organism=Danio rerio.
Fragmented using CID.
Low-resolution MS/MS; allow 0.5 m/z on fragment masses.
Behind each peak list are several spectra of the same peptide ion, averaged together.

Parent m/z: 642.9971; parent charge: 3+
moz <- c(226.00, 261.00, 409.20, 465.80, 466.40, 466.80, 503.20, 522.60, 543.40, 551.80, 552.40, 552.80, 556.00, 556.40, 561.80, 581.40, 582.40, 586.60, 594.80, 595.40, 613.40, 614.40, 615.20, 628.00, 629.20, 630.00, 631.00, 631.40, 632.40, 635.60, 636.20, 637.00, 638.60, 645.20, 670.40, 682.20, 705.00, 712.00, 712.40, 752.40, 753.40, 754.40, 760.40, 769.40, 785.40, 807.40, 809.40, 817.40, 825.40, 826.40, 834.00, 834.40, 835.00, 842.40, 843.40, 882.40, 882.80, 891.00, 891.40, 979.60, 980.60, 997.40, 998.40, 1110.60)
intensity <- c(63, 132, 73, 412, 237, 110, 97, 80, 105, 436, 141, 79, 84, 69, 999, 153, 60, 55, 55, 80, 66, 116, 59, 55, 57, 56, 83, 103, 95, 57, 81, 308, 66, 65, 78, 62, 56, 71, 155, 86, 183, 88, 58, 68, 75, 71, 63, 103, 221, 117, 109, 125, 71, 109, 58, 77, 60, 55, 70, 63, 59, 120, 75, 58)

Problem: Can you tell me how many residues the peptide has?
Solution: Residue count: 17.

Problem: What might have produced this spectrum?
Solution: EDLRVPDGDLGKEIENK [almost certain, 99%]

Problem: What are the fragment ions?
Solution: 261.00 y2 +NK, 503.20 y4 +IE, 760.40 y6 +KE, 817.40 y7 +G, 409.20 y7++, 465.80 y8++ +L, 551.80 y10++ +GD, 785.40 y14++, 842.40 y15++ +L, 561.80 y15+++, 613.40 b5, 825.40 b7 +PD, 882.40 b8 +G, 997.40 b9 +D, 1110.60 b10 +L, 556.00 b10++, 769.40 b14++, 834.40 b15++ +E, 807.40 b7-H2O, 637.00 precursor-H2O+++, 826.40 b7 M+1, 998.40 b9 M+1

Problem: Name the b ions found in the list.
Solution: b5, b7, b8, b9, b10, b14 and b15.

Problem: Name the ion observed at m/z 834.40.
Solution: It is b15++ at m/z 834.40: the first 15 residues (EDLRVPDGDLGKEIE), charge 2+.